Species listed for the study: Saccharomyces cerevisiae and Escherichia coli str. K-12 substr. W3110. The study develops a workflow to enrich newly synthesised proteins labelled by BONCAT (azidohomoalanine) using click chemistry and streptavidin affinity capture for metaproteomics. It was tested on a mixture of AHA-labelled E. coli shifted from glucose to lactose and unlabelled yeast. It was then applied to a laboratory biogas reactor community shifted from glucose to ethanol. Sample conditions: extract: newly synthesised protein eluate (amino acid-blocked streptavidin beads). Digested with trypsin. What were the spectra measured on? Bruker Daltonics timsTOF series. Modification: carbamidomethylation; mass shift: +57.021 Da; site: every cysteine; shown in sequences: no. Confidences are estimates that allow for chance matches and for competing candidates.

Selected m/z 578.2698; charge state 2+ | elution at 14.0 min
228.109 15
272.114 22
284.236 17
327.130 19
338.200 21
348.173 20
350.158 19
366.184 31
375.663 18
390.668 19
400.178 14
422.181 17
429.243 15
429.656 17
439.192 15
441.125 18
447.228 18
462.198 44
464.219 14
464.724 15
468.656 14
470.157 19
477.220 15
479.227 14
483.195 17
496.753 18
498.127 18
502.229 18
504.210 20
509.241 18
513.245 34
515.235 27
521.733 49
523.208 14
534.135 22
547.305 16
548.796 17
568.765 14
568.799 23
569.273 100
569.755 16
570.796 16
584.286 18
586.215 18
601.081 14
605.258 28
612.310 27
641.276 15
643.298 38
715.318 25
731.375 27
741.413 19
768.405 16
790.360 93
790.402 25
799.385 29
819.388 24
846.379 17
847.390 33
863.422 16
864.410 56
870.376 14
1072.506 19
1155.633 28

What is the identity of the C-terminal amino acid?
Lysine [K].

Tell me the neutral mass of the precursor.
1154.525 Da, where the mass equals 2 times (m/z − 1.00728).

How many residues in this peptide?
Residue count: 10.

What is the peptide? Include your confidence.
LDHFAAHGCK - high

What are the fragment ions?
348.173: b3-H2O; 366.184: b3; 464.219: y8++; 464.724: y8++ 13C; 513.245: b4; 521.733: y9++; 569.273: parent-H2O++; 569.755: parent-NH3++; 584.286: b5; 643.298: y6; 790.360: y7

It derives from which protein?
Uronate isomerase (uxaC, Q8XAI7, Escherichia coli), residues 226 to 235.

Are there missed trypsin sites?
No missed cleavages.

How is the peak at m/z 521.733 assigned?
What appears at m/z 521.733 is y9++, namely the last 9 residues (DHFAAHGCK), charge 2+.

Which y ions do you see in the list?
y6, y7, y8 and y9.